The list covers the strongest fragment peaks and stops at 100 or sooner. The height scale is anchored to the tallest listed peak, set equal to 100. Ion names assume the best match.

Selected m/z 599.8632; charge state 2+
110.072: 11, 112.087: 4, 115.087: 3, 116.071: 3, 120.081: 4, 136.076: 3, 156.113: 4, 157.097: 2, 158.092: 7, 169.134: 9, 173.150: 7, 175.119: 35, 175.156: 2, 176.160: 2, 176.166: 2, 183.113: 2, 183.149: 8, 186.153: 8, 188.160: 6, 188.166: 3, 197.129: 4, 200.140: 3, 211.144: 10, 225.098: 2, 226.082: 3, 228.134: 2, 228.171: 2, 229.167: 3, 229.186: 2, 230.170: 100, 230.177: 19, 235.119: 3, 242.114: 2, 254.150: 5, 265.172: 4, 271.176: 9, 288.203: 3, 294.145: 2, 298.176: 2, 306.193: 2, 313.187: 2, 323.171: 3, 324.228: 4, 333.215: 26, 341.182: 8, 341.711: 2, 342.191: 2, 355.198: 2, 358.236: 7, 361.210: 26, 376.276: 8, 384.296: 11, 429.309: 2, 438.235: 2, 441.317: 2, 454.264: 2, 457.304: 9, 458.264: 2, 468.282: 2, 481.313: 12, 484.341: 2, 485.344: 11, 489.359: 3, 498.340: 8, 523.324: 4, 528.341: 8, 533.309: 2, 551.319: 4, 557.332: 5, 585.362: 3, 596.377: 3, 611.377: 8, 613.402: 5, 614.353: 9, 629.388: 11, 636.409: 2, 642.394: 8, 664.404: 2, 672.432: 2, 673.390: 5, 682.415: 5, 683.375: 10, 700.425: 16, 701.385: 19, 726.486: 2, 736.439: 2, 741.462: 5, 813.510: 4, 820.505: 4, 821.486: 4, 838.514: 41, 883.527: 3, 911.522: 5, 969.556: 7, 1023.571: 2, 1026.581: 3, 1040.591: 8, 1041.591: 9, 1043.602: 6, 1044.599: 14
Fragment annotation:
* 175.119 = y1 +R
* 288.203 = y2 +L
* 498.340 = y4 +PL
* 642.394 = y6 +GS
* 741.462 = y7 +V
* 838.514 = y8 +P
* 361.210 = b1 +[+229.1629]-M
* 458.264 = b2 +P
* 557.332 = b3 +V
* 614.353 = b4 +G
* 701.385 = b5 +S
* 911.522 = b7 +PL
* 158.092 = y1-NH3
* 271.176 = y2-NH3
* 481.313 = y4-NH3
* 313.187 = y6-NH3^2
* 820.505 = y8-H2O
* 821.486 = y8-NH3
* 683.375 = b5-H2O
* 333.215 = a1
* 673.390 = a5
* 883.527 = a7
* 242.114 = internal-GSP
* 254.150 = internal-PVG
* 298.176 = internal-SPL
* 324.228 = internal-PLL
* 341.182 = internal-PVGS
* 355.198 = internal-GSPL
* 438.235 = internal-PVGSP
* 551.319 = internal-PVGSPL
* 112.087 = immonium R-NH3
* 230.170 = intact tag
Assignment: [+229.1629]-MPVGSPLLR - 0.99
Modified residues: a TMT 6/10/11-plex tag on the N-terminus
Elemental formula: C51[13C]4H96N13[15N]O13S
Theoretical neutral mass: 1197.7107 Da
Precursor error: +1.0 ppm
Explained intensity: 54%
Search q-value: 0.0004
Protein's organism: Homo sapiens
Measured neutral mass: 1197.712 Da
Residues the ladder does not order: P6-L7

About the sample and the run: This one is from Homo sapiens. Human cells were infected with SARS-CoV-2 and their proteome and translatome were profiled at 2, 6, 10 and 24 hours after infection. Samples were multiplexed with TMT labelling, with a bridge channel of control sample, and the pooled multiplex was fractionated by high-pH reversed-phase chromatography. Recorded for this sample: run type: fraction series; material: cells; fraction: 7. Digestion was done with trypsin. MS2 spectra: HCD, acquired on Q Exactive HF.